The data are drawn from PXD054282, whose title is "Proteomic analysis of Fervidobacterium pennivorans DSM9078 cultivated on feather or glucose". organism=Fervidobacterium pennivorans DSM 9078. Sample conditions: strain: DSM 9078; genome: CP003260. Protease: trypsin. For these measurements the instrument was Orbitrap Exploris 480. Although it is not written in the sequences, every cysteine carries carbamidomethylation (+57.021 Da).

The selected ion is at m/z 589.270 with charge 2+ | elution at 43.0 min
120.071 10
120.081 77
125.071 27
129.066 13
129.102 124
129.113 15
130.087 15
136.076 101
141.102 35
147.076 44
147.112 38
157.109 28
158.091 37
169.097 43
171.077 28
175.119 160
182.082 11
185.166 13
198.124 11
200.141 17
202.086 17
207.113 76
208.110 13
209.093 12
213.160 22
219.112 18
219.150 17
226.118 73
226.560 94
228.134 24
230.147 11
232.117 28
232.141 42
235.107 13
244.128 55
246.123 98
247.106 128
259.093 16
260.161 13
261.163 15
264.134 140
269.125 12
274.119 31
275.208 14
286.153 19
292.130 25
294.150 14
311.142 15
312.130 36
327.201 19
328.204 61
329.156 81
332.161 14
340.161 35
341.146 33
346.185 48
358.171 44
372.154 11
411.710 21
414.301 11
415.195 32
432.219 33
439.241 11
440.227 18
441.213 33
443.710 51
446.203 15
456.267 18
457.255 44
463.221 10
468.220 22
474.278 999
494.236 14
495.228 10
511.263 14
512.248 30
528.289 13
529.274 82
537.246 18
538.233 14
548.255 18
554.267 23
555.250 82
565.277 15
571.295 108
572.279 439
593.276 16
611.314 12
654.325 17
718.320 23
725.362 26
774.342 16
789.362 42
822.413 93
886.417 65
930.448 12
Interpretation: QYPAYNFM[Oxidation]K [0.99]
Elemental formula: C55H76N12O15S
Calculated monoisotopic mass: 1176.5274 Da
Intensity explained: 22%
Bond coverage: 7 of 8
Protein: HD superfamily phosphohydrolase (Ferpe_1463, H9UDD9)
Residues: 454-462
Species: Fervidobacterium pennivorans
Precursor neutral mass: 1176.525 Da
Stretches of unproven order: Q1-Y2
Explained peaks: imm. F = 120.08 | y1-H2O = 129.10 | y1-NH3 = 130.09 | imm. Y = 136.08 | y1 = 147.11 | a2 = 264.13 | b2-H2O = 274.12 | b2 = 292.13 | y2 = 294.15 | b3-NH3 = 372.15 | y7-CH4SO++ = 411.71 | y3 = 441.21 | y7++ = 443.71 | y4-H2O = 537.25 | y4-NH3 = 538.23 | y4 = 555.25 | y5-CH4SO = 654.33 | y5 = 718.32 | y6-CH4SO = 725.36 | y6 = 789.36 | y7-CH4SO = 822.41 | y7 = 886.42